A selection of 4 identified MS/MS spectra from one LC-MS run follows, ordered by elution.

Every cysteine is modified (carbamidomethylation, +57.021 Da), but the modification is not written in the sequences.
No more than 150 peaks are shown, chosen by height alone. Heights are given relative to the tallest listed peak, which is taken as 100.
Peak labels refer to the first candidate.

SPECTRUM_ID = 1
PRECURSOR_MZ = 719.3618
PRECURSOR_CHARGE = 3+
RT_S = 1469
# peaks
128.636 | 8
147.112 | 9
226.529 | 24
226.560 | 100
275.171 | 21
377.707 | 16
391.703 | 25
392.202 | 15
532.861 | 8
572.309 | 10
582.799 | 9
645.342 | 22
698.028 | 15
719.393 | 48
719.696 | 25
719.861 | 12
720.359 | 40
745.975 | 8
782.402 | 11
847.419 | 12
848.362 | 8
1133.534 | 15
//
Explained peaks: 147.112: y1 +K | 275.171: y3 +GA | 847.419: y8 | 1133.534: y11 +TGQ | 645.342: b5 | 782.402: b6 +H | 391.703: b6^2+ | 582.799: b10-NH3^2+ | 698.028: prec-CH4SO^3+ | 392.202: b6^2+ isotope
Peptide candidates:
  M(+15.99)REIVHLQTGQCGNQIGAK [0.90]
Modifications: oxidation on M1 | Elemental formula: C88H150N30O29S2 | Error: +0.4 ppm | Matched intensity: 34%

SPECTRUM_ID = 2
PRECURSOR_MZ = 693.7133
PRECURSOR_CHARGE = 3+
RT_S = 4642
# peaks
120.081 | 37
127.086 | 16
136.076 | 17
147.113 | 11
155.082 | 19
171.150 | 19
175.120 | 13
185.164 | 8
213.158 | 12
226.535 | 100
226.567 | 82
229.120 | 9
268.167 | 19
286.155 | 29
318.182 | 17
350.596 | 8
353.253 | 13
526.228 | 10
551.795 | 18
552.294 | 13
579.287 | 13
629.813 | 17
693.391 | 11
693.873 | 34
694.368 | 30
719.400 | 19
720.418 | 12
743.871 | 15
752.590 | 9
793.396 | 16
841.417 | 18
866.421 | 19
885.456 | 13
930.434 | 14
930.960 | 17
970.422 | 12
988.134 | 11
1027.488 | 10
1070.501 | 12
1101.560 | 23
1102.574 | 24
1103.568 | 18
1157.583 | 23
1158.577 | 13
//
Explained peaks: 175.120: y1 +R | 866.421: y7 | 1157.583: y10 +PGH | 579.287: y10^2+ | 629.813: y11^2+ +T | 743.871: y13^2+ +ID | 793.396: y14^2+ +V | 268.167: b3 +IPG | 719.400: y6-H2O | 841.417: y15-NH3^2+ | 120.081: imm F | 1158.577: y10 isotope
Peptide candidates:
  IPGLLVIDTPGHESFTNLR [0.90]
Modifications: none | Elemental formula: C94H151N25O28 | Error: +1.0 ppm | Matched intensity: 25%

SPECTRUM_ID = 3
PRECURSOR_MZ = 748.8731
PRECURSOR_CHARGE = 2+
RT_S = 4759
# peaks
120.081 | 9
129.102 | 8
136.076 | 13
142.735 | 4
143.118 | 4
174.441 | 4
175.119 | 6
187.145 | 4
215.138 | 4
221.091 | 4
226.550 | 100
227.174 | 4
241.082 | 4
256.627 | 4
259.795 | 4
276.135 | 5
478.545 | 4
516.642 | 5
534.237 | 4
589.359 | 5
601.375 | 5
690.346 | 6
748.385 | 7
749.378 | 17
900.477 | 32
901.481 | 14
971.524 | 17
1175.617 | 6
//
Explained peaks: 175.119: y1 +R | 690.346: y6 | 900.477: y8 +PL | 971.524: y9 +A | 1175.617: y11 +GF | 221.091: b2 +YG | 276.135: int. GFA | 120.081: imm F | 136.076: imm Y | 901.481: y8 isotope
Peptide candidates:
  YGTGFAPLDEALSR [0.90]
Modifications: none | Elemental formula: C67H101N17O22 | Error: +0.6 ppm | Matched intensity: 37%

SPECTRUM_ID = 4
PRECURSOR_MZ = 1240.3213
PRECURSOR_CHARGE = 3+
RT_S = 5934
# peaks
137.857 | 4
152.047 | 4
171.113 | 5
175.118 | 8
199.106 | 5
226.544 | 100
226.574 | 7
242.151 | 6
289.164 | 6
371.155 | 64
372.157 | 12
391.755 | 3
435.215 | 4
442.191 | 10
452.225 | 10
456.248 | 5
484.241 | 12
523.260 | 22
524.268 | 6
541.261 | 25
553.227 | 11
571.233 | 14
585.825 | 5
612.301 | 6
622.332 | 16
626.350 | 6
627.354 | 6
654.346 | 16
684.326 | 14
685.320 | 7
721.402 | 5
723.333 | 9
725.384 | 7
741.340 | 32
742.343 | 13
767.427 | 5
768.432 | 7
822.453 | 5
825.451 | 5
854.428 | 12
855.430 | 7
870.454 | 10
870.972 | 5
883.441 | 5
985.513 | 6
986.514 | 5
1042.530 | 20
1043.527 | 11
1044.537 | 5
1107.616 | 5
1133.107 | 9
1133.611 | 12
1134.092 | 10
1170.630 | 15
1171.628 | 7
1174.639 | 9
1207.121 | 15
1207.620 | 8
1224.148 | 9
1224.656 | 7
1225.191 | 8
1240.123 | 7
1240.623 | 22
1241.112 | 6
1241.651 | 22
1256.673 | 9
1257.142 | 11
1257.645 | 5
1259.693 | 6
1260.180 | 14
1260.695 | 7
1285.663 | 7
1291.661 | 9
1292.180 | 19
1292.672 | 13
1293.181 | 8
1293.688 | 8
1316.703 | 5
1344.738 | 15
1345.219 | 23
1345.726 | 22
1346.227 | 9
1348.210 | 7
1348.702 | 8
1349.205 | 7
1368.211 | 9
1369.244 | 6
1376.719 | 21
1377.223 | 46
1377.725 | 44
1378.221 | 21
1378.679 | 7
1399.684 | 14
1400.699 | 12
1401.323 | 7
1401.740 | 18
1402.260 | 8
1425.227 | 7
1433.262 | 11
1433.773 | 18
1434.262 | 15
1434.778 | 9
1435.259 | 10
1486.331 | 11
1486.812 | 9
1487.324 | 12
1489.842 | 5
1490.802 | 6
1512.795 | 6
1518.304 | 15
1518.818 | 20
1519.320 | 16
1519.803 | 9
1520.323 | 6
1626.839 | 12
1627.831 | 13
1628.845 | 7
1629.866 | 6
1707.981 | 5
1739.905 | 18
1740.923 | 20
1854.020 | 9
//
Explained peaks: 175.118: y1 +R | 289.164: y2 +N | 452.225: y3 +Y | 523.260: y4 +A | 622.332: y5 +V | 721.402: y6 +V | 822.453: y7 +T | 985.513: y8 +Y | 1042.530: y9 +G | 1170.630: y10 +K | 585.825: y10^2+ | 1285.663: y11 +D | 1399.684: y12 +N | 1512.795: y13 +I | 1626.839: y14 +N | 1739.905: y15 +L | 870.454: y15^2+ | 1133.107: y20^2+ | 1291.661: y23^2+ +AVM(+15.99) | 1348.210: y24^2+ +L | 1376.719: y25^2+ +G | 1433.262: y26^2+ +I | 1518.304: y28^2+ +GL | 571.233: b6 | 684.326: b7 +I | 741.340: b8 +G | 854.428: b9 +L | 1368.211: y25-NH3^2+ | 1486.331: y28-CH4SO^2+ | 553.227: b6-H2O | 723.333: b8-H2O | 1490.802: b29-H2O^2+ | 242.151: int. GLA | 371.155: int. PTGD | 484.241: int. PTGDI | 541.261: int. PTGDIG | 372.157: int. PTGD isotope | 524.268: y4 isotope | 742.343: b8 isotope | 855.430: b9 isotope | 986.514: y8 isotope | 1043.527: y9 isotope | 1044.537: y9 2nd isotope | 1133.611: y20^2+ isotope | 1171.628: y10 isotope | 1348.702: y24^2+ isotope | 1349.205: y24^2+ 2nd isotope | 1377.223: y25^2+ isotope | 1377.725: y25^2+ 2nd isotope | 1378.221: y25^2+ 3rd isotope | 1400.699: y12 isotope | 1433.773: y26^2+ isotope | 1518.818: y28^2+ isotope | 1519.320: y28^2+ 2nd isotope | 1627.831: y14 isotope | 1628.845: y14 2nd isotope
Peptide candidates:
  (+42.01)-SAPTGDIGLIGLAVM(+15.99)GQNLILNINDKGYTVVAYNR [0.99]
Modifications: acetylation on the N-terminus and oxidation on M15 | Elemental formula: C164H268N44O52S | Error: +0.6 ppm | Matched intensity: 53% | From protein: 6-phosphogluconate dehydrogenase, decarboxylating (FOMPIDRAFT_1021897, S8G1G7) | Location: 2-36

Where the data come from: The sample was prepared from Fomitopsis pinicola. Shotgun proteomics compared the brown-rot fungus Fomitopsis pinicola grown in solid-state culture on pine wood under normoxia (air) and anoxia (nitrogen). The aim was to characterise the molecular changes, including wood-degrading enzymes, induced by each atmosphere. Proteins run briefly into SDS-PAGE, excised as a single band, trypsin digested; peptides analysed by LC-MS/MS on an Orbitrap (Q-Exactive HF / Exploris 480). Proteolysis: trypsin. Mass spectrometer: Orbitrap Exploris 480.